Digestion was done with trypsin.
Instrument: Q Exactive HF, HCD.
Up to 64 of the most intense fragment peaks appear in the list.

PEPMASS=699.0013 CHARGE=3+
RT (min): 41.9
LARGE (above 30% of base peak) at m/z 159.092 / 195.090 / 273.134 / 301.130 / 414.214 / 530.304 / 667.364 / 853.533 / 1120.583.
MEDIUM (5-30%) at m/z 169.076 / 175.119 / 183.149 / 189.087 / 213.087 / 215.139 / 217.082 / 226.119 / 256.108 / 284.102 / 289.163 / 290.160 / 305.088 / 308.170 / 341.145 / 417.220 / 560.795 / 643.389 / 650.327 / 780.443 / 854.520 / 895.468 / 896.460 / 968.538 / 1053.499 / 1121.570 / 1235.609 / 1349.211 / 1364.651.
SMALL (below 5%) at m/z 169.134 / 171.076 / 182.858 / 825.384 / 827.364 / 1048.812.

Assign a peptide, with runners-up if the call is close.
NWLTSEEDPQDLHLQNR
Match probability: 0.99

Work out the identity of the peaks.
imm(W)	159.092
internal-TS-H2O	171.076
y1	175.119
internal-TS	189.087
internal-DP	213.087
internal-LT	215.139
internal-SE	217.082
internal-PQ	226.119
a2	273.134
b2-NH3	284.102
y2	289.163
b2	301.130
internal-DPQ	341.145
b3	414.214
y3	417.220
y4	530.304
y9++	560.795
y5-NH3	650.327
y5	667.364
y6	780.443
y7	895.468
y9	1120.583
y10	1235.609
y11	1364.651